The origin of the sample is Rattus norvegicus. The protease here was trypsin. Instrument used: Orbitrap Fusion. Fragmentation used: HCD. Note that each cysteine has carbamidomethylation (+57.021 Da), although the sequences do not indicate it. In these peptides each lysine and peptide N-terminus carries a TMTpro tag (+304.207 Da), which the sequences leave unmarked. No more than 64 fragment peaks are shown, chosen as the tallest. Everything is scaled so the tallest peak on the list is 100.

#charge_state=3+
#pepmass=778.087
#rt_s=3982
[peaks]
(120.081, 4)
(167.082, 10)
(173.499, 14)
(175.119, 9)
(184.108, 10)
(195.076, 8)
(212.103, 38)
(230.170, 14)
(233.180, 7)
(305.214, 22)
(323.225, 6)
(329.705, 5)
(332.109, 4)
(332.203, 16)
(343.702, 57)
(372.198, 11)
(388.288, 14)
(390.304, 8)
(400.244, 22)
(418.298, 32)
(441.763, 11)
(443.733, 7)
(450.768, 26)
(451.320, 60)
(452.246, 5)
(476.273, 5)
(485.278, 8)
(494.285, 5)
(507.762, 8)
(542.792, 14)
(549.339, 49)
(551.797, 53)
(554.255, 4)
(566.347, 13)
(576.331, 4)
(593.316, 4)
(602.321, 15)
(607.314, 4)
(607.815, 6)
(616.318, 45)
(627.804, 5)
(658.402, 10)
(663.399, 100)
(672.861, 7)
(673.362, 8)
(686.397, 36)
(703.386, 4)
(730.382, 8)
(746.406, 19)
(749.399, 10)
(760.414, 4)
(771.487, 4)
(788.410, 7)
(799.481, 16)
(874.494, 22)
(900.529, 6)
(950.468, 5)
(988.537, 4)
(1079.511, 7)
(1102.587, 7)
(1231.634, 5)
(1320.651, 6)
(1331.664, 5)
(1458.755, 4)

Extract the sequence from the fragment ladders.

A precursor at m/z 778.087 with charge 3+ means a neutral mass of 2331.239 Da.

y ions in order from the C-terminus, measured from water plus a proton (19.018):
y1 451.320: +432.302 = K(+304.21)
y2 566.347: +115.027 = D
y3 663.399: +97.052 = P
y5 874.494: +211.095 = a gap, perhaps N + P
y6 988.537: +114.043 = N
Taking the last y ion from MH+ leaves 1343.71 = an unread stretch

b-ion ladder, read starting at the N-terminus, from a single proton (1.007):
b1 418.298: +417.291 = L/I with the terminal +304.21
b2 549.339: +131.041 = M
b3 686.397: +137.058 = H
b4 799.481: +113.084 = L/I
b5 900.529: +101.048 = T
b7 1102.587: +202.058 = a gap, perhaps A + M, or D + S
b8 1231.634: +129.047 = E
b10 1458.755: +227.121 = a gap, perhaps A + R, or L/I + N, or Q + V

Between the cleavages of b 1231.634 and y 988.537, by the precursor mass: 113.08 = L/I

Sequence with mass gaps: LMHLT[202.058 Da]ELN[211.095 Da]PDK. Read L as L or I.

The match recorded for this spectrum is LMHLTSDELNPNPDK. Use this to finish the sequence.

202.058: SD, 202.059 by calculation
211.095: PN, 211.096 by calculation
The whole peptide comes to 2331.239 Da, against 2331.239 measured.

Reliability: almost certain
Ions assigned:
451.320: y1
566.347: y2
663.399: y3
332.203: y3^2
874.494: y5
988.537: y6
418.298: b1
549.339: b2
686.397: b3
343.702: b3^2
799.481: b4
400.244: b4^2
900.529: b5
450.768: b5^2
494.285: b6^2
1102.587: b7
551.797: b7^2
1231.634: b8
616.318: b8^2
672.861: b9^2
1458.755: b10
760.414: y4-NH3
441.763: b5-H2O^2
485.278: b6-H2O^2
542.792: b7-H2O^2
607.314: b8-H2O^2
390.304: a1
658.402: a3
771.487: a4
184.108: internal-NP-CO
212.103: internal-NP
332.109: internal-SDE
305.214: whole tag
607.815: b8-H2O^2 M+1
673.362: b9^2 M+1